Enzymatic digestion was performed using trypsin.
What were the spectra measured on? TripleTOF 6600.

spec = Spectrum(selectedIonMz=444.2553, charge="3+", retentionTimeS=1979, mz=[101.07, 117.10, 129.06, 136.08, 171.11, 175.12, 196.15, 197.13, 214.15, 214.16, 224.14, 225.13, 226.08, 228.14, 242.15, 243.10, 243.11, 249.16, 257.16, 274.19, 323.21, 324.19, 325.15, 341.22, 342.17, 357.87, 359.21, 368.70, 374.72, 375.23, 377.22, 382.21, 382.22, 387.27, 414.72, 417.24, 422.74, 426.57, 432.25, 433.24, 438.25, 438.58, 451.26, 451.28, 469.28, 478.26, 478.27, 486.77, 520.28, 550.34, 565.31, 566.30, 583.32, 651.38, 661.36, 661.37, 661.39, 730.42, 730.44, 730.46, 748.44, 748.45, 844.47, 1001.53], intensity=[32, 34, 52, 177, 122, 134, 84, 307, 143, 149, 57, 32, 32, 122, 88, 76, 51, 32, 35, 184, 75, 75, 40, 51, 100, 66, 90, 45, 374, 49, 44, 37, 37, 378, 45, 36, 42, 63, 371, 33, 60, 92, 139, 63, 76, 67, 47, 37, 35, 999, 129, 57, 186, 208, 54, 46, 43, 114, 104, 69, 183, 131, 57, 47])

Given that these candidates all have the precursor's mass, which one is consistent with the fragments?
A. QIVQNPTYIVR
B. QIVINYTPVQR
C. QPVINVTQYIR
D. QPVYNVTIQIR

Candidate A.

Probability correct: 99%
Annotated peaks:
m/z 550.34: y4
m/z 387.27: y3
m/z 374.72: y6^2
m/z 651.38: y5
m/z 583.32: b5
m/z 274.19: y2
m/z 748.44: y6
m/z 136.08: Y immonium
m/z 214.16: a2
m/z 451.26: b4-H2O
m/z 175.12: y1
m/z 565.31: b5-H2O
m/z 228.14: VQ internal
m/z 730.42: y6-H2O
m/z 342.17: VQN internal
m/z 438.58: prec-NH3^3
m/z 242.15: b2
m/z 243.10: QN internal
m/z 469.28: b4
m/z 323.21: b3-H2O
m/z 324.19: b3-NH3
m/z 438.25: prec-H2O^3
m/z 224.14: b2-H2O
m/z 566.30: b5-NH3
m/z 844.47: y7-H2O
m/z 341.22: b3
m/z 375.23: y6^2 isotope
m/z 422.74: y7-H2O^2
m/z 486.77: y8-H2O^2
m/z 257.16: y2-NH3
m/z 101.07: a1
m/z 225.13: b2-NH3